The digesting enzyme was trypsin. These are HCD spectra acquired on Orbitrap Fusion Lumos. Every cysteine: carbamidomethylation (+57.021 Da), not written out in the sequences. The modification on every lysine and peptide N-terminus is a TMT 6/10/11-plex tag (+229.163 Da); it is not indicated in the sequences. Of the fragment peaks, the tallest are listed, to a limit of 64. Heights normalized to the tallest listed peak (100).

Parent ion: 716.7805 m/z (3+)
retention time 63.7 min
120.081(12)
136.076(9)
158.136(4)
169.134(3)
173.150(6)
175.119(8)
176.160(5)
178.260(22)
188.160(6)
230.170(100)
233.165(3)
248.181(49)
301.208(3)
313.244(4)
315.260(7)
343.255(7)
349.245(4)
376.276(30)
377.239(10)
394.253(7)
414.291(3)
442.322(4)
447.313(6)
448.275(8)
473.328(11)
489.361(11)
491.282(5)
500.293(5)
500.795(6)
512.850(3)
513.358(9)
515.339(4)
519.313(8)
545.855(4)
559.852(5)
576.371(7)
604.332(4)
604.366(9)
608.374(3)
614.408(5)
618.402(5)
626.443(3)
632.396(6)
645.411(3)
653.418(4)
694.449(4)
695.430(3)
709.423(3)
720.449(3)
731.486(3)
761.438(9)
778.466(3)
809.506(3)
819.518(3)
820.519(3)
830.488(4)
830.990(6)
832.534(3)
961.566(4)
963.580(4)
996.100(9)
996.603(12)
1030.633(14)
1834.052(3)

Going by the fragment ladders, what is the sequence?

The precursor at m/z 716.7805, charge 3+, has a neutral mass of 2147.320 Da.

y ions, from the C-terminus, starting at water plus a proton (19.018):
y1 376.276: +357.258 = K(+229.16)
y2 489.361: +113.085 = L/I
y3 618.402: +129.041 = E
y4 731.486: +113.084 = L/I
y5 832.534: +101.048 = T
y7 1030.633: +198.099 = a gap, perhaps P + T
Final y -> MH+: 1117.69 = a gap of unknown composition

b fragments, read from the N-terminus, starting with one proton (1.007):
b1 377.239: +376.232 = F with the terminal +229.16
b2 448.275: +71.036 = A
b3 519.313: +71.038 = A
b4 632.396: +113.083 = L/I
b5 761.438: +129.042 = E

The complement of y 1030.633 lies 357.26 from b 761.438: K(+229.16)

What the steps support is FAALEK(198.099 Da)TLELK; they leave the rest open. Any L could be I.

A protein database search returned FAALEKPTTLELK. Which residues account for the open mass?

Gap 198.099 -> PT (198.100)
Peptide mass: 2147.317 Da (calculated).

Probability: 99%
Matched peaks:
y1	376.276
y2	489.361
y3	618.402
y4	731.486
y5	832.534
y7	1030.633
y8^2+	694.449
b1	377.239
b2	448.275
b3	519.313
b4	632.396
b5	761.438
b6^2+	559.852
b7^2+	608.374
b9^2+	709.423
b11^2+	830.488
a1	349.245
F immonium	120.081
cleaved tag	230.170
b11^2+ iso1	830.990